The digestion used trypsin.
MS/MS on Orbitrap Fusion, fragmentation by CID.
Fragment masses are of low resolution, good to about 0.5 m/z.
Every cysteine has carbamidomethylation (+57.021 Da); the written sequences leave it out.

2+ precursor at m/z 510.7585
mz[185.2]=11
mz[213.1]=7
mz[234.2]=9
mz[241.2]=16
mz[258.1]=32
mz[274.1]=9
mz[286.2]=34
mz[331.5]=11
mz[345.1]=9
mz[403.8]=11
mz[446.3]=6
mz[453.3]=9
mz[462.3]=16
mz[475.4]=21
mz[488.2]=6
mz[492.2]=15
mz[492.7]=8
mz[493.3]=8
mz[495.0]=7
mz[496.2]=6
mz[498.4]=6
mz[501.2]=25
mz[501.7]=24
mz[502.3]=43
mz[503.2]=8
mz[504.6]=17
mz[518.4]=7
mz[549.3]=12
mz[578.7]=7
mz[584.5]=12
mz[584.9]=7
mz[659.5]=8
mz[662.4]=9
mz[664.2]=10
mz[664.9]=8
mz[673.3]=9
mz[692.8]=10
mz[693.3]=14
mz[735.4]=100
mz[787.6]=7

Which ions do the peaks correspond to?
234.2 y2; 462.3 y4; 549.3 y5; 735.4 y6; 286.2 b2; 787.6 b6; 258.1 a2; 502.3 prec-H2O^2+

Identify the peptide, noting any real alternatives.
WVWSLDSK (0.99)

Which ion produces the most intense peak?
m/z 735.4 represents y6, namely the last 6 residues (WSLDSK), charge 1+.

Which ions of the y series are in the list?
y2, y4, y5 and y6.

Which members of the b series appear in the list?
b2 and b6.